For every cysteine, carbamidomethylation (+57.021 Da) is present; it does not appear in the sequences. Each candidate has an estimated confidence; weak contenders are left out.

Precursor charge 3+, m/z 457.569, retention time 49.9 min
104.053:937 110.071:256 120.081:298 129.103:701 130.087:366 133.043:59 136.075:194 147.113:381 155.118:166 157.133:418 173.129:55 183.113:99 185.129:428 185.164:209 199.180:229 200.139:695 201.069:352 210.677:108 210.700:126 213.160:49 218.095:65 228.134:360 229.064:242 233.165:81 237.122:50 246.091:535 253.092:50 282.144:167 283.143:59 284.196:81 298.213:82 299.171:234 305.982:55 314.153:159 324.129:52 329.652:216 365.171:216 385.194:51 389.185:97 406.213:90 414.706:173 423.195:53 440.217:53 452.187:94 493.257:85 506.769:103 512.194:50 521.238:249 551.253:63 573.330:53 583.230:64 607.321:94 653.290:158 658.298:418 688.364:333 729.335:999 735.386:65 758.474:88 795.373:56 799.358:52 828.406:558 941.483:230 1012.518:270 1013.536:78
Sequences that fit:
1. MNIALVAHDQMK (prob. 99%)
Chemical formula: C58H99N17O17S2 | Calculated monoisotopic mass: 1369.6846 Da | Matched intensity: 73% | Bond coverage: 9 of 11 | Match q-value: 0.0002 | From protein: Methylglyoxal synthase (mgsA, Q18B16) | Protein positions: 1-12 | Precursor neutral mass: 1369.685 Da | Order not fixed by the main ion series: M1-N2, Q10-M11
Fragment annotation:
imm M	104.05
imm H	110.07
y1-H2O	129.10
y1-NH3	130.09
y1	147.11
int(IA-CO)	157.13
int(IA)	185.13
int(LV-CO)	185.16
int(NI-CO)	200.14
int(LV)	213.16
a2	218.10
int(NI)	228.13
b2-NH3	229.06
b2	246.09
int(HD)	253.09
int(ALV)	284.20
int(IAL)	298.21
int(NIA)	299.17
int(AHD)	324.13
y5^2	329.65
y6^2	365.17
y3-NH3	389.19
y3	406.21
y7^2	414.71
int(AHDQ)	452.19
y9^2	506.77
int(HDQM)	512.19
y4	521.24
y5	658.30
y6	729.34
y7	828.41
y8	941.48
y9	1012.52

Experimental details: The sample derives from Clostridioides difficile 630. Conditions of this sample: strain: 630; material: spores; extract: total spore proteins, urea 8 M. Enzyme used for proteolysis: trypsin. Tandem mass spectra were obtained on Q Exactive HF by means of HCD fragmentation.